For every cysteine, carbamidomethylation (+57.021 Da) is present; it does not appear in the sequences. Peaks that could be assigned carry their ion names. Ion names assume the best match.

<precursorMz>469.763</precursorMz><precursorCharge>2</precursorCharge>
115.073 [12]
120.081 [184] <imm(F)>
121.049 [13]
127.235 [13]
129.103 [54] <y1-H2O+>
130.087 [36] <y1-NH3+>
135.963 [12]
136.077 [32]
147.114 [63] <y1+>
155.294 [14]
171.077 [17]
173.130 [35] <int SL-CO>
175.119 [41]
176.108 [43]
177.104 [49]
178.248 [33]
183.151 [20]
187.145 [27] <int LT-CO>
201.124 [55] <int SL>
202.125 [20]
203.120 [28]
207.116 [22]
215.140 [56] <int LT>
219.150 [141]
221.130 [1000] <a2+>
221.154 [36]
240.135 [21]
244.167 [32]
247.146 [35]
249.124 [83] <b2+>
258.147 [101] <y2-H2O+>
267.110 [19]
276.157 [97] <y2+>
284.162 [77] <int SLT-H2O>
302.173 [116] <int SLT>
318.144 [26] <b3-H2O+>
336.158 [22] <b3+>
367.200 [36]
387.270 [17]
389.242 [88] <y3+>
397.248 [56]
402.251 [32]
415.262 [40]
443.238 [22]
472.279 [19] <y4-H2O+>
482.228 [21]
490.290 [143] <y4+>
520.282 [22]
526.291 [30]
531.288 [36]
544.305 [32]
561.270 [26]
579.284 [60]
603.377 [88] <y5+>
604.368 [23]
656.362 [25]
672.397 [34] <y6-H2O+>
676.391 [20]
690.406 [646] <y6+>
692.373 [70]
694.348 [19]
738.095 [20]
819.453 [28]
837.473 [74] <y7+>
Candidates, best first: {"TFSLTLEK": 0.99}
PTMs: none
Chemical formula: C43H71N9O14
Monoisotopic mass: 937.5120 Da
Intensity explained: 71%
Cleavages seen: 7 of 7
Species: Caenorhabditis elegans

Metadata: The origin of the sample is Caenorhabditis elegans. Sample details: material: whole body; genotype: wild type; treatment: Pseudomonas lurida MYb11; time: 12 h post L4 (young adult); medium: peptone-free medium plates. Digestion protease: trypsin. Run on Orbitrap Fusion Lumos, fragmented with HCD.